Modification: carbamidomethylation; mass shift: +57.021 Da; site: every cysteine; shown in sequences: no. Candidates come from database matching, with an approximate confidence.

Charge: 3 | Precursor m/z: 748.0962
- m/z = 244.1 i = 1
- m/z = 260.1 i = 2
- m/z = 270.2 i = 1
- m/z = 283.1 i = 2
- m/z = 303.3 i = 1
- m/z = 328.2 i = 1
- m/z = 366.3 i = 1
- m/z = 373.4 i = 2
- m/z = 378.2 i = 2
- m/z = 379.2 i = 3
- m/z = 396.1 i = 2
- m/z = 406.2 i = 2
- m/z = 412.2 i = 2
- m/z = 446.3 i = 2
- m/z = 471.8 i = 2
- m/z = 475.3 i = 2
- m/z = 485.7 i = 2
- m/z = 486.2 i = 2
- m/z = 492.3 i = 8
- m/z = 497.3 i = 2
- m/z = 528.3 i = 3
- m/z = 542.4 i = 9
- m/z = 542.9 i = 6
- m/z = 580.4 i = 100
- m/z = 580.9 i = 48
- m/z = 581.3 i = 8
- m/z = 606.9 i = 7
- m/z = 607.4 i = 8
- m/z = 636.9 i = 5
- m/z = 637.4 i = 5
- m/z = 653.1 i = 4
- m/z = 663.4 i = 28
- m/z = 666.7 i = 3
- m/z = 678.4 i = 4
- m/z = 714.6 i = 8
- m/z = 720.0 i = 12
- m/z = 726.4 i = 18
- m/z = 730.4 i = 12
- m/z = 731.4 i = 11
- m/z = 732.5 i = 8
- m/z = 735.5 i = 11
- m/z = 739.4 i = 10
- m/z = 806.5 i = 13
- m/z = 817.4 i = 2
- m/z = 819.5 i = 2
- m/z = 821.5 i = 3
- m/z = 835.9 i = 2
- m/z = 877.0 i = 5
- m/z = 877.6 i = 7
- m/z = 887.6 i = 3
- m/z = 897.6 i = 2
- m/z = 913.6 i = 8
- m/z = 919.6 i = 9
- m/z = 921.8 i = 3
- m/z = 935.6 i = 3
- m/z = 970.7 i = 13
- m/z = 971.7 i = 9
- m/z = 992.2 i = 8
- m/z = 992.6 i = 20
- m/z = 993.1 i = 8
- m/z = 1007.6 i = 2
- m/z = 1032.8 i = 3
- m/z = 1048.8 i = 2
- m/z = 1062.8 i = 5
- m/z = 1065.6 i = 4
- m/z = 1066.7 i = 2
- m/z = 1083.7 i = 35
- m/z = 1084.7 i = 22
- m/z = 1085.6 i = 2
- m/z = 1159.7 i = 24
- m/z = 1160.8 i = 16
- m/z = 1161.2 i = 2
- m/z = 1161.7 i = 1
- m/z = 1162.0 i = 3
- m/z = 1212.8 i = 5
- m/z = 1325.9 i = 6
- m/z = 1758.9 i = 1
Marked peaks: 373.4 y3 | 714.6 y6 | 877.6 y7 | 1062.8 y9 | 1159.7 y10 | 580.4 y10(2+) | 636.9 y11(2+) | 726.4 b7 | 970.7 b9 | 1083.7 b10 | 542.4 b10(2+) | 821.5 b15(2+) | 935.6 b17(2+) | 992.2 b18(2+) | 1048.8 b19(2+) | 921.8 y16-18(2+) | 1007.6 y18-18(2+) | 806.5 b8-17 or y14-18(2+) | 971.7 b9 iso1 | 1084.7 b10 iso1 | 1160.8 y10 iso1
Proposed sequence: IPATETLPFLPGQYIDILLK (strong, 90%)
Mods: none
Bond coverage: 10 of 19
Protein: CDP-6-deoxy-delta-3,4-glucoseen reductase (BAE27_15785, A0A1E7YIF2)
Protein's organism: Acidithiobacillus caldus
Neutral mass: 2241.267 Da
Order not shown by the fragments: I1-L7, P8-F9, G12-Q13, D16-I17

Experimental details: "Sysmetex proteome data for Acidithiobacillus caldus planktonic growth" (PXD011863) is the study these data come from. The material is from Acidithiobacillus caldus. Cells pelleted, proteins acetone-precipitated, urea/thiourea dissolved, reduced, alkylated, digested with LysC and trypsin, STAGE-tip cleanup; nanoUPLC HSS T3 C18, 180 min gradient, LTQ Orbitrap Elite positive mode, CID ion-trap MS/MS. The sample was digested using trypsin. These spectra were measured on LTQ Orbitrap Elite. Expect fragment mass errors of up to 0.5 m/z.